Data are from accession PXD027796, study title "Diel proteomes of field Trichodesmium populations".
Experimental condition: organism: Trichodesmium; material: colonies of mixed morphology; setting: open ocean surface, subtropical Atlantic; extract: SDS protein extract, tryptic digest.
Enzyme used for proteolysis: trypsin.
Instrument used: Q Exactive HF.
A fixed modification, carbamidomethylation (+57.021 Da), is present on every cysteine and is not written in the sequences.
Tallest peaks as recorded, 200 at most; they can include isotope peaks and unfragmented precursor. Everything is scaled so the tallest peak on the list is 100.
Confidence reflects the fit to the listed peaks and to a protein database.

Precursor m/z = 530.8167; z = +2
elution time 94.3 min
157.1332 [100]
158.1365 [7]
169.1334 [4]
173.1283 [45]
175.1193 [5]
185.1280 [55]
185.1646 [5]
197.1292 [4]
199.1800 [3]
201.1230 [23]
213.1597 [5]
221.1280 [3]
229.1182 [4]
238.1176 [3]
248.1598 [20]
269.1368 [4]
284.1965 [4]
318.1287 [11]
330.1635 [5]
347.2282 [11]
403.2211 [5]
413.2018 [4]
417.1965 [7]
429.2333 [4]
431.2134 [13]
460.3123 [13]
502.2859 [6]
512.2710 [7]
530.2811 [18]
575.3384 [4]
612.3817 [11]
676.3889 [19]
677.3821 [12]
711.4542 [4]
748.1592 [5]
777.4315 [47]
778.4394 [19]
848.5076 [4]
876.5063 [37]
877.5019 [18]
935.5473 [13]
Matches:
1. AIVTTDLVTK 0.99
Mods: none | Chemical formula: C47H85N11O16 | Explained intensity: 81%
Peak labels: 157.13 is a2, 158.14 is a2 isotope, 173.13 is internal-VT-CO, 185.13 is b2, 185.16 is internal-IV-CO, 201.12 is internal-VT, 213.16 is internal-IV, 229.12 is internal-DL, 248.16 is y2, 284.20 is b3, 318.13 is internal-TTD, 330.16 is internal-TDL, 347.23 is y3, 417.20 is internal-VTTD, 429.23 is internal-TDLV, 431.21 is internal-TTDL, 460.31 is y4, 575.34 is y5, 676.39 is y6, 777.43 is y7, 778.44 is y7 isotope, 876.51 is y8, 877.50 is y8 isotope